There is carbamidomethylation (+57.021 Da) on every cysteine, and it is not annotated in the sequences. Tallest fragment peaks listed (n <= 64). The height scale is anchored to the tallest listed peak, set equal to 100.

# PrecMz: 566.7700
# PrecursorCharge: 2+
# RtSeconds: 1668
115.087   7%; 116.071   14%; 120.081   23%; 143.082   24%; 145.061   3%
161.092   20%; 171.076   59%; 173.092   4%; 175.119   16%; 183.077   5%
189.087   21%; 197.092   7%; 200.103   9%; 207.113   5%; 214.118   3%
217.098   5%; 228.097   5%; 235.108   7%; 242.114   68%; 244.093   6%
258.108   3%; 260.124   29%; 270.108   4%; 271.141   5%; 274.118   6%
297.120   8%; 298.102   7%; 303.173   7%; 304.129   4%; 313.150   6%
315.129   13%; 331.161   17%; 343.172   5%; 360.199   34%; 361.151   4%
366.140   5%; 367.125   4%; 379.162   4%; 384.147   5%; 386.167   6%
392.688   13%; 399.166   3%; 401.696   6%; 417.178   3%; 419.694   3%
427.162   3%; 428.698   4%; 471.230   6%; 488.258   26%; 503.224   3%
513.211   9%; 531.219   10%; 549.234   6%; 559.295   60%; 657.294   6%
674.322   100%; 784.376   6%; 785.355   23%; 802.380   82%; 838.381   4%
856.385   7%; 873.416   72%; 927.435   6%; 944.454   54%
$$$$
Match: STAAQDAQGQR (0.99)
PTMs: none | Formula: C43H73N17O19 | Theoretical neutral mass: 1131.5269 Da | Error: -1.2 ppm | Bond coverage: 8 of 10 | Protein match: Integral membrane protein GPR180 (GPR180, Q86V85) | Protein positions: 31-41 | Taxon: Homo sapiens | Measured neutral mass: 1131.525 Da
Peaks accounted for:
175.119  y1+
360.199  y3+
488.258  y4+
559.295  y5+
674.322  y6+
802.380  y7+
401.696  y7++
873.416  y8+
944.454  y9+
189.087  b2+
260.124  b3+
331.161  b4+
343.172  y3-NH3+
471.230  y4-NH3+
657.294  y6-NH3+
784.376  y7-H2O+
785.355  y7-NH3+
392.688  y7-H2O++
856.385  y8-NH3+
428.698  y8-NH3++
927.435  y9-NH3+
171.076  b2-H2O+
242.114  b3-H2O+
313.150  b4-H2O+
161.092  a2+
115.087  AA-CO internal
143.082  AA internal
173.092  TA internal
200.103  AQ internal
244.093  QD internal
271.141  AAQ internal
315.129  AQD internal
386.167  AAQD internal

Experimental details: The analysed material came from Homo sapiens. The technique used to fragment the peptides was HCD.